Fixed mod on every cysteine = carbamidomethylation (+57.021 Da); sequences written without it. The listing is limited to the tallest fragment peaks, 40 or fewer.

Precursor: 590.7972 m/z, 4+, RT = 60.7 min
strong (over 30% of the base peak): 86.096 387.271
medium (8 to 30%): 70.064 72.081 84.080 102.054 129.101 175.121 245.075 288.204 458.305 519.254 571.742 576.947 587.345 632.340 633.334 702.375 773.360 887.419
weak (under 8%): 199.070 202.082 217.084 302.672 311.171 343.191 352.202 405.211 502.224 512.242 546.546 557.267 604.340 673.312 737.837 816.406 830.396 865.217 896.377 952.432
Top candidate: KFENIPDEEKDEALDEAVIR (prob. 0.99)
Chemical formula: C102H162N26O38
Monoisotopic mass: 2359.1543 Da
Error: +2.3 ppm
Share of listed intensity explained: 81%
Bonds covered: 13 of 19
From protein: A-type ATP synthase subunit F (atpF, I3R1D0)
Protein positions: 24-43
Neutral mass: 2359.160 Da
Identified fragments: y1 (175.121), y2 (288.204), y3 (387.271), y4 (458.305), y5 (587.345), y6 (702.375), y14(2+) (816.406), y15(3+) (576.947), b3 (405.211), b4 (519.254), b5 (632.340), b11(2+) (673.312), b12(2+) (737.837), b13(2+) (773.360), b15(2+) (887.419), y10-NH3(2+) (557.267), b4-NH3 (502.224), a5 (604.340), int(DE-CO) (217.084), int(DE) (245.075), P immonium (70.064), V immonium (72.081), K-NH3 immonium (84.080), L/I immonium (86.096), E immonium (102.054)

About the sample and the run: Material from Haloferax mediterranei ATCC 33500 was analysed. Recorded for this sample: strain: R-4 (ATCC 33500); material: membrane fraction (detergent micelles); genotype: wild type; treatment: anaerobic with 50 mM nitrate (denitrifying); time: 6 days anaerobic incubation; medium: 20% salt water with 0.5% yeast extract; extract: Triton X-100 solubilised membrane proteins; method: reversed-phase peptide LC, positive ESI QTOF, Auto MS/MS. The peptides result from digestion with trypsin. These are CID spectra.